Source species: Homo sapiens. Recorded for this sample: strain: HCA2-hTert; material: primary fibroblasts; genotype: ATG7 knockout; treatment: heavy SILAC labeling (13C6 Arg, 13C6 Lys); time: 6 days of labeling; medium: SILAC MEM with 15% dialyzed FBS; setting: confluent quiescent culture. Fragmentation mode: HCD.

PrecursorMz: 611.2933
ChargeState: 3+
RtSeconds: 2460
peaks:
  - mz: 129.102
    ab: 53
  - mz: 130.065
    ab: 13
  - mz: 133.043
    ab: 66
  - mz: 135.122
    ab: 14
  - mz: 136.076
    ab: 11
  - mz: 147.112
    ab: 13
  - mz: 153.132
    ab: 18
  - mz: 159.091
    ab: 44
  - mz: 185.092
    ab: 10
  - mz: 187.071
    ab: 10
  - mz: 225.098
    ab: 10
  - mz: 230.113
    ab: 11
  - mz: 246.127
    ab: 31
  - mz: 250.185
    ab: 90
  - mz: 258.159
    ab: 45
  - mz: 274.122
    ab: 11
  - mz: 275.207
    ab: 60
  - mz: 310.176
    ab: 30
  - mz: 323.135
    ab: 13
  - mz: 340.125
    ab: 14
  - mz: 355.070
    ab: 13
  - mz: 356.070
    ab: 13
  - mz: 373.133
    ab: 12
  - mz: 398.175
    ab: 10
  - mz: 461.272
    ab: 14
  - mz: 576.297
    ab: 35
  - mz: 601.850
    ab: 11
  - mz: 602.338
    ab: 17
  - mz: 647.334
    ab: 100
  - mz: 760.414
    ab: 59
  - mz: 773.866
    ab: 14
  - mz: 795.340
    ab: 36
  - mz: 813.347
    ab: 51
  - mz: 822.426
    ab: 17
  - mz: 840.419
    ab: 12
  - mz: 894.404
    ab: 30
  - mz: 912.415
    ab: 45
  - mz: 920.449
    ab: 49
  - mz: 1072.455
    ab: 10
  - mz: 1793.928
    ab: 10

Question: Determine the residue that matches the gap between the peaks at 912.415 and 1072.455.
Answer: A gap of 160.040 fits cysteine (C) with carbamidomethylation, residue mass 160.031.

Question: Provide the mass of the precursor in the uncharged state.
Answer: Neutral mass = 3 × (m/z − 1.00728) = 1830.858 Da.

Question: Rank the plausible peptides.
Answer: WVSHDSTVC(+57.02)LADADKK - near certain

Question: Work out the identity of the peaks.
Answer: y_1-H2O (129.10), Imm-C(cam) (133.04), y_1 (147.11), Imm-W (159.09), internal-AD (187.07), internal-SH (225.10), internal-C(+57.02)L-CO (246.13), a_2 (258.16), internal-C(+57.02)L (274.12), y_2 (275.21), internal-SHD (340.13), internal-ADAD (373.13), b_7-H2O++ (398.18), y_4 (461.27), y_5 (576.30), y_6 (647.33), y_7 (760.41), y_14++ (773.87), b_7-H2O (795.34), b_7 (813.35), b_8-H2O (894.40), b_8 (912.42), y_8 (920.45), b_9 (1072.46)